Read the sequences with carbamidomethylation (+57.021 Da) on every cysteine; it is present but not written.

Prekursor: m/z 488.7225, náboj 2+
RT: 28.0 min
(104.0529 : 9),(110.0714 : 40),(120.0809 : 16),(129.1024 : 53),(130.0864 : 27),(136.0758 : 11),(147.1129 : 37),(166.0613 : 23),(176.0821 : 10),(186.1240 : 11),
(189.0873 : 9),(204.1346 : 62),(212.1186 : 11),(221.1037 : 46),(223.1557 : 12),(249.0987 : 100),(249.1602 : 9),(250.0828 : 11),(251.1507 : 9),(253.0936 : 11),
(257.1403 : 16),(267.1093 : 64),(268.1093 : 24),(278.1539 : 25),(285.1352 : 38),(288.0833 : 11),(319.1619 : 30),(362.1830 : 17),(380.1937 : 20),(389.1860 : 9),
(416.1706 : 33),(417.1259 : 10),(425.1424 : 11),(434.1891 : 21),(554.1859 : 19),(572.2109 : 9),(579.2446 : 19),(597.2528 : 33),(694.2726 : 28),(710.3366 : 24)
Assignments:
147.1129	y1 +K
204.1346	y2 +G
319.1619	y3 +D
434.1891	y4 +D
597.2528	y5 +Y
710.3366	y6 +I
267.1093	b2 +EH
380.1937	b3 +I
129.1024	y1-H2O
130.0864	y1-NH3
186.1240	y2-H2O
579.2446	y5-H2O
249.0987	b2-H2O
362.1830	b3-H2O
223.1557	internal HI-CO
251.1507	internal HI
288.0833	internal DDG
110.0714	imm H
136.0758	imm Y
First choice: EHIYDDGK - confident
Error: +0.7 ppm
Matched intensity: 61%
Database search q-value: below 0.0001
From protein: ATPase AAA-type core domain-containing protein (HMPREF0397_1667, D5REN2)
Neutral mass: 975.430 Da

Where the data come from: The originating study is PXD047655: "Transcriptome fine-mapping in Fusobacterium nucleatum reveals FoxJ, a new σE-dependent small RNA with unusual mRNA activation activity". The origin of the sample is Fusobacterium nucleatum subsp. nucleatum ATCC 23726. Experimental condition: strain: ATCC 23726; material: cells; genome: NZ_CP028109.1. Peptides were produced with trypsin as the protease. Instrument = Orbitrap Fusion; fragmentation = HCD.